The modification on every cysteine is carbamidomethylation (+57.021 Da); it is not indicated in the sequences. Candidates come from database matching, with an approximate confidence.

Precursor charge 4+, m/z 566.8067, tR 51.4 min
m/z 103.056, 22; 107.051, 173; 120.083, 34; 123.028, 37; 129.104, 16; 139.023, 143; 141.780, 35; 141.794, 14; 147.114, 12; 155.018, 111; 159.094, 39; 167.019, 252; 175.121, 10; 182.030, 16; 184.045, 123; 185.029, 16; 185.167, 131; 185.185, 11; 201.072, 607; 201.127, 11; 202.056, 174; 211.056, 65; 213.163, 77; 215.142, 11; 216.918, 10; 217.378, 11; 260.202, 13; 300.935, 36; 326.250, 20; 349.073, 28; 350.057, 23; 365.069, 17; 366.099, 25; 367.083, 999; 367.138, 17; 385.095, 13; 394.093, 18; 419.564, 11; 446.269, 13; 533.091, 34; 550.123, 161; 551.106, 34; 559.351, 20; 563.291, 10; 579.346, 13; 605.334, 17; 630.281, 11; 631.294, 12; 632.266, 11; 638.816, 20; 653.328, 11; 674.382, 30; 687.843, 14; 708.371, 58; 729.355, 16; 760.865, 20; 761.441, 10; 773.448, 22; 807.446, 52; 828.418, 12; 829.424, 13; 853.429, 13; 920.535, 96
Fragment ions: y1 = 147.114 | y2 = 260.202 | y4 = 446.269 | y5 = 559.351 | y6 = 674.382 | y7 = 773.448 | b12++ = 653.328 | b16++ = 853.429 | y1-H2O = 129.104 | b13-H2O++ = 687.843 | imm F = 120.083
Sequence: KIDFSAVKEGDDSVVDLGELK
How sure: 0.90
Modifications: none
Precursor mass error: +17.4 ppm
Backbone bonds with an ion: 7 of 20
Taxon: Brochothrix thermosphacta
Observed mass: 2263.198 Da

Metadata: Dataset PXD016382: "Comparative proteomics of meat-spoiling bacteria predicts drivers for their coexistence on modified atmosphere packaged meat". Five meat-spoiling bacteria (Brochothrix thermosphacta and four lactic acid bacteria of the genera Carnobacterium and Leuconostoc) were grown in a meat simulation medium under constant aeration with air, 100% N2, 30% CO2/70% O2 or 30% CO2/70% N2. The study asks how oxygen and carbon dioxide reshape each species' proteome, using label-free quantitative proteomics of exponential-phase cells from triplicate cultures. Proteins were digested with trypsin. Acquisition: HCD on Q Exactive HF-X.